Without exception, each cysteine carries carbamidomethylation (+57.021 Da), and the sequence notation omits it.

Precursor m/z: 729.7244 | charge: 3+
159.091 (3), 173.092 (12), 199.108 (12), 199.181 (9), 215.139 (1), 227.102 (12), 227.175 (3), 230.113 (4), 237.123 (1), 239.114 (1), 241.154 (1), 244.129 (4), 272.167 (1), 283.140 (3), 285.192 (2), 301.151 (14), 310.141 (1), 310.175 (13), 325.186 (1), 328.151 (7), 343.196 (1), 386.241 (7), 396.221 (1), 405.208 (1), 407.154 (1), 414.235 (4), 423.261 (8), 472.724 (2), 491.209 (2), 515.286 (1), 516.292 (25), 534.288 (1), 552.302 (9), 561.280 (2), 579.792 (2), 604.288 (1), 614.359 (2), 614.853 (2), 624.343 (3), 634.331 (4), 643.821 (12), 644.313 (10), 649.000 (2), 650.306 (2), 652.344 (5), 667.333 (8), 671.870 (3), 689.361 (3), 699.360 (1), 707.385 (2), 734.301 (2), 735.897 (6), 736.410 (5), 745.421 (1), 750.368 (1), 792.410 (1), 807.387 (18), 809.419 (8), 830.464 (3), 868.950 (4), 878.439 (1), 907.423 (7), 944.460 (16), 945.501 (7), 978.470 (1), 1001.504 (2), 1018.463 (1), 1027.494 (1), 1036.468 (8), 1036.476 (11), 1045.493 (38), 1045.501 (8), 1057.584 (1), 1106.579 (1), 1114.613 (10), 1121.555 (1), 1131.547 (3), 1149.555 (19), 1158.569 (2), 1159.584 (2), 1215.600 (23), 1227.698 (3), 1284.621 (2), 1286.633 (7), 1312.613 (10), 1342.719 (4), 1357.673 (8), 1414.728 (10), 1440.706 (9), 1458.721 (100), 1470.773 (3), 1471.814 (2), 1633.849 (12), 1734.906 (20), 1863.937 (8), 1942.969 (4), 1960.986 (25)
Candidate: ILPETYGADLGINWKPFPR
Reliability: secure
Modifications: none | Order not shown by the fragments: I12-N13, W14-K15, P16-F17, P18-R19
Peak annotations:
- 159.091: immonium W
- 199.181: a2
- 227.175: b2
- 272.167: y2
- 310.141: internal PET-H2O
- 328.151: internal PET
- 407.154: internal YGAD
- 491.209: internal PETY
- 516.292: y4
- 614.359: y10 2+
- 671.870: y11 2+
- 699.360: b6-H2O
- 707.385: y12 2+
- 735.897: y13 2+
- 830.464: y6
- 1057.584: y8
- 1114.613: y9
- 1227.698: y10
- 1342.719: y11
- 1470.773: y13
- 1633.849: y14
- 1734.906: y15
- 1863.937: y16
- 1942.969: y17-H2O
- 1960.986: y17

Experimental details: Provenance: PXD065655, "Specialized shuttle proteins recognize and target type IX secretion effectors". The biological material was derived from Flavobacterium johnsoniae. The protein sample was treated with trypsin for digestion. Mass spectrometer: Q Exactive Plus. The software merged each recognised isotope cluster into one peak at charge 1.